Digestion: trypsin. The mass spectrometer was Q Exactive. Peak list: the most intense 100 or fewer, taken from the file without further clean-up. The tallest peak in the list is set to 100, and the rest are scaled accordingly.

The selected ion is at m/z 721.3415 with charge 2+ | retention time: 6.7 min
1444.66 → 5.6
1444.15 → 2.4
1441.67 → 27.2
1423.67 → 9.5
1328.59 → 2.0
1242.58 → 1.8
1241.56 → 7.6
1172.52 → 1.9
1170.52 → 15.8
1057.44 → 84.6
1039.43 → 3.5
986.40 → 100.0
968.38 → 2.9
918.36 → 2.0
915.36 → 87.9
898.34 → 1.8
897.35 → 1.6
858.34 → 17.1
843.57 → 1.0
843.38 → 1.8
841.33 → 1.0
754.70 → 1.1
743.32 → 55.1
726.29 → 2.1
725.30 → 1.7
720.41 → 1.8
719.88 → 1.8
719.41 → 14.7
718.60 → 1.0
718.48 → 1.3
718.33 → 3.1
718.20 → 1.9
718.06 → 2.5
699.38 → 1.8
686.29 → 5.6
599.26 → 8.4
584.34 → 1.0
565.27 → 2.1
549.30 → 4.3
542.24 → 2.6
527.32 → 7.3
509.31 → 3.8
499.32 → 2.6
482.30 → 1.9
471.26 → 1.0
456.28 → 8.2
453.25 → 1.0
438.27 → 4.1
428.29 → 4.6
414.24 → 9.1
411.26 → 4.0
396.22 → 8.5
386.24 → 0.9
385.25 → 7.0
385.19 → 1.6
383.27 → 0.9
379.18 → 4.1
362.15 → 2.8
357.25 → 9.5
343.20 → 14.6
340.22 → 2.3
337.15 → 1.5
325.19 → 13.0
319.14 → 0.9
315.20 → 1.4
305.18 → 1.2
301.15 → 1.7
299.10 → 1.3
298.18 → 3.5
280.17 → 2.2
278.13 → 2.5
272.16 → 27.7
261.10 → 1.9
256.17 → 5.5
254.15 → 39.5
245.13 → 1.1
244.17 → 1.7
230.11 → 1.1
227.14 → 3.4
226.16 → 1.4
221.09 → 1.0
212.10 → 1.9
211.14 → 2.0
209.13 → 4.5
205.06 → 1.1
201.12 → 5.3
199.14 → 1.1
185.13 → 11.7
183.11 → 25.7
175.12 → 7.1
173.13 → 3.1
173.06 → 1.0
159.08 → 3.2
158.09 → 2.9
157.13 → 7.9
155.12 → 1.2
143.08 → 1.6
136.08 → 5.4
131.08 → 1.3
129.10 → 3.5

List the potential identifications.
LSALAAGDGSGYTCR (near certain)

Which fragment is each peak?
y10 (986.40), y9 (915.36), y11 (1057.44), y7 (743.32), b3-H2O (254.15), b3 (272.16), b2-H2O (183.11), y8 (858.34), y12 (1170.52), internal-SALA (343.20), internal-AL (185.13), a4 (357.25), y5 (599.26), b5 (456.28), internal-AL-CO (157.13), y13 (1241.56), b6 (527.32), y1 (175.12), b4 (385.25), y6 (686.29), internal-ALA (256.17), imm Y (136.08), b2 (201.12), a5 (428.29), y3 (379.18), b5-H2O (438.27), b6-H2O (509.31), y11-H2O (1039.43), internal-SA (159.08), a2 (173.13), y1-NH3 (158.09), y10-H2O (968.38), y3-NH3 (362.15), y4 (542.24), a6 (499.32), y2 (278.13), y7-NH3 (726.29), y14 (1328.59), y2-NH3 (261.10), y9-NH3 (898.34), y7-H2O (725.30), a3 (244.17), y9-H2O (897.35), internal-AA (143.08), internal-SA-CO (131.08), internal-TC (205.06), b7 (584.34), internal-GD (173.06), internal-GY (221.09)

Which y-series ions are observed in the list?
y1, y2, y3, y4, y5, y6, y7, y8, y9, y10, y11, y12, y13 and y14.

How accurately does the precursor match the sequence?
The m/z calculates to 721.3406, so the error is +1.2 ppm.

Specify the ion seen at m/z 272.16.
m/z 272.16 is assigned as b3, that is, the first 3 residues (LSA), charge 1+.

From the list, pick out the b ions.
b2, b3, b4, b5, b6 and b7.